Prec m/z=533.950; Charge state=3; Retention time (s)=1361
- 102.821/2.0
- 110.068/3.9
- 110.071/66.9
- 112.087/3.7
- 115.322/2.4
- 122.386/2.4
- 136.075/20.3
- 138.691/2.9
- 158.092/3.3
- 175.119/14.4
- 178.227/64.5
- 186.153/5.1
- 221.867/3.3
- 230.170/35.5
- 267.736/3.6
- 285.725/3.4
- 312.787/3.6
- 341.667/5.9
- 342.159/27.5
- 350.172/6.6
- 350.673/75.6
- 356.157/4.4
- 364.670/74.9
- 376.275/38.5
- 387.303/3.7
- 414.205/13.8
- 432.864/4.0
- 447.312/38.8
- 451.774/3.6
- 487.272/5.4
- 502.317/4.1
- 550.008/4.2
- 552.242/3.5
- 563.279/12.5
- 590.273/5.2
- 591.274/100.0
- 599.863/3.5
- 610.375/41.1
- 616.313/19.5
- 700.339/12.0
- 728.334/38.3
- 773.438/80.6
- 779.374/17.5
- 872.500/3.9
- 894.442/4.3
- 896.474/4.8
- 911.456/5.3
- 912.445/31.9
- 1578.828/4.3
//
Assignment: (tmt)-C(cam)SNHVYYAK(tmt) - 99%
Chemical formula: C66[13C]8H112N16[15N]2O19S; Calculated mass: 1598.8281 Da; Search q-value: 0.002; Organism: Rattus norvegicus; Neutral mass: 1598.828 Da; Stretches of unproven order: C1-N3
Annotation: b3 (591.274); y4 (773.438); b4²⁺ (364.670); immonium H (110.071); y3 (610.375); y2 (447.312); y1 (376.275); b4 (728.334); intact tag (230.170); immonium Y (136.075); b5²⁺ (414.205); a3 (563.279); a4 (700.339); b4-NH3²⁺ (356.157); y5 (872.500)

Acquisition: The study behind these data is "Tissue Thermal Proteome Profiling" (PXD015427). Origin (species): Rattus norvegicus. The digesting enzyme was trypsin. The spectra come from Q Exactive, and fragmentation was by HCD.